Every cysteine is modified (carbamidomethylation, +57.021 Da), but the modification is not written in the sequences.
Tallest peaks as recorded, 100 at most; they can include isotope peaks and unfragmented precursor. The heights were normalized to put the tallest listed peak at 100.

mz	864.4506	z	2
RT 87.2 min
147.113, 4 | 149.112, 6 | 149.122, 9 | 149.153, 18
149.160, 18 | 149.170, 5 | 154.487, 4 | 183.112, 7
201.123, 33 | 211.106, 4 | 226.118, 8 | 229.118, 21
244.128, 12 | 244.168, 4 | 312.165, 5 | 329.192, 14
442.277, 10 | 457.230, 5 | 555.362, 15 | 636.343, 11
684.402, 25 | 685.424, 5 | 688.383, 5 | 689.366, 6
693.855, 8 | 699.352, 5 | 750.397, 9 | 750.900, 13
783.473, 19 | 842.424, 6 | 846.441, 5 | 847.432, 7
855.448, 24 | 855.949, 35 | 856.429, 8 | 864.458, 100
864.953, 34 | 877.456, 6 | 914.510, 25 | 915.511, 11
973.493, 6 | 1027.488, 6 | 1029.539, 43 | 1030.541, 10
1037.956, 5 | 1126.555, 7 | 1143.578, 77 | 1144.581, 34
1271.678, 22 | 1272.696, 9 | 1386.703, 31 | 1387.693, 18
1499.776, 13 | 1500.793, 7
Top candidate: EVLDKNDMVELLGPR, confident
PTMs: none
Calculated monoisotopic mass: 1726.8924 Da
Cleavages seen: 11 of 14
Taxon: Homo sapiens
Observed mass: 1726.887 Da
Order not fixed by the main ion series: E1-V2, G13-R15
Fragment ions:
  201.123 a2
  211.106 b2-H2O
  229.118 b2
  244.128 int DK
  312.165 y3-NH3
  329.192 y3
  442.277 y4
  457.230 b4
  555.362 y5
  636.343 y11^2
  684.402 y6
  693.855 y12^2
  750.397 y13^2
  750.900 y13^2 M+1
  783.473 y7
  855.448 parent-H2O^2
  855.949 parent-H2O^2 M+1
  864.458 parent^2
  864.953 parent^2 M+1
  914.510 y8
  915.511 y8 M+1
  1029.539 y9
  1030.541 y9 M+1
  1126.555 y10-NH3
  1143.578 y10
  1144.581 y10 M+1
  1271.678 y11
  1386.703 y12
  1499.776 y13

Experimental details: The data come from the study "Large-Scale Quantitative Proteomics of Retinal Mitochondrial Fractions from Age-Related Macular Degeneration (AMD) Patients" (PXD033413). The biological source of the sample is Homo sapiens. The sample: material: retinal pigment epithelium, organelle-enriched fraction; clinical group: early AMD (Minnesota Grading System stage 2). Protease used: trypsin. Analysis was carried out on Orbitrap Fusion Lumos.